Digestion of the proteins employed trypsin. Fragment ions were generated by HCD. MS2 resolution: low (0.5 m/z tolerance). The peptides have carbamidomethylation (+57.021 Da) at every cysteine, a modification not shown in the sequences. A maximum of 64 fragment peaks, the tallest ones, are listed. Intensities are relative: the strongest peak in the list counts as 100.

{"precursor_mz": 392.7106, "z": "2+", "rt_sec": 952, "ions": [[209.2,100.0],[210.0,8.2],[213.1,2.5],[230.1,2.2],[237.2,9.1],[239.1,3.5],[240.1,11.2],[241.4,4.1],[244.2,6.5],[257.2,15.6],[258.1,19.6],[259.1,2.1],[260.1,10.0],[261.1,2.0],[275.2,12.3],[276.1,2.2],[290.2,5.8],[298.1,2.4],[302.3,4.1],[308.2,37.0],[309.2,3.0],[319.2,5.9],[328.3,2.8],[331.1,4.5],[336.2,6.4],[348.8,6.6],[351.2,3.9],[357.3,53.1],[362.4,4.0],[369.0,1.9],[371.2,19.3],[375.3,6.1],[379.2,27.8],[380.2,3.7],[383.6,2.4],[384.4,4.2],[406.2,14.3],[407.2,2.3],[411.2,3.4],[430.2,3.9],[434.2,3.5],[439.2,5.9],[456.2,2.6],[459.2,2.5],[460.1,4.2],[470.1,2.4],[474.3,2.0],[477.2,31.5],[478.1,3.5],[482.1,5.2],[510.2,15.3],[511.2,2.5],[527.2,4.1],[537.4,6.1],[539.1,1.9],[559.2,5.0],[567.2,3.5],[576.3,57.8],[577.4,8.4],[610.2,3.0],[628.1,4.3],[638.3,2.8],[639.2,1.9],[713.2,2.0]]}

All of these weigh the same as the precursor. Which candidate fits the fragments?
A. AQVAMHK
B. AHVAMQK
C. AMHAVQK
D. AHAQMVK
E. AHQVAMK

Candidate B: AHVAMQK. Number of matched b and y ions: 4 for A, 13 for B, 7 for C, 7 for D and 7 for E.

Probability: 0.99
Identified fragments:
275.2: y2
406.2: y3
477.2: y4
576.3: y5
357.3: y6++
209.2: b2
308.2: b3
379.2: b4
510.2: b5
638.3: b6
257.2: y2-H2O
258.1: y2-NH3
290.2: b3-H2O
380.2: b4 isotope
407.2: y3 isotope
478.1: y4 isotope
511.2: b5 isotope
577.4: y5 isotope